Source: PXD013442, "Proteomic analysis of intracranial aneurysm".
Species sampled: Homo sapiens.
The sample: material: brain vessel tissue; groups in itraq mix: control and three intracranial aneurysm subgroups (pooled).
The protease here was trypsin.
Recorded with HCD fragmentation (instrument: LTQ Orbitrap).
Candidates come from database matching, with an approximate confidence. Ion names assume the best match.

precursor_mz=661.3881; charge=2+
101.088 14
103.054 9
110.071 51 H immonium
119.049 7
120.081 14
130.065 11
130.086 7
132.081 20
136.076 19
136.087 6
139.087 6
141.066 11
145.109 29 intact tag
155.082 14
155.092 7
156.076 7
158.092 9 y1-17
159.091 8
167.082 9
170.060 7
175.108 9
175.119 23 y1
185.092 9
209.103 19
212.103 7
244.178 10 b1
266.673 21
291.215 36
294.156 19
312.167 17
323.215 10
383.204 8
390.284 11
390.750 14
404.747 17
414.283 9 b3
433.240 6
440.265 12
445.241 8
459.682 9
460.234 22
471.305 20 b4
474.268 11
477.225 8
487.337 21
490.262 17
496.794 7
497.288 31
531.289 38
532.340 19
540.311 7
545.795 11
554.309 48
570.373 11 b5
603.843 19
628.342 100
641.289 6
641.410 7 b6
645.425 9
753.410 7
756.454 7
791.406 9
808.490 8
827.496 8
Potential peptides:
  (+144.10)-VVAGVANALAHR | 90%
Chemical formula: C55[13C]3H100N19[15N]O15
Theoretical neutral mass: 1320.7748 Da
Error: -9.9 ppm
Explained intensity: 17%
Bonds covered: 6 of 11
Taxon: Bos taurus
Measured neutral mass: 1320.762 Da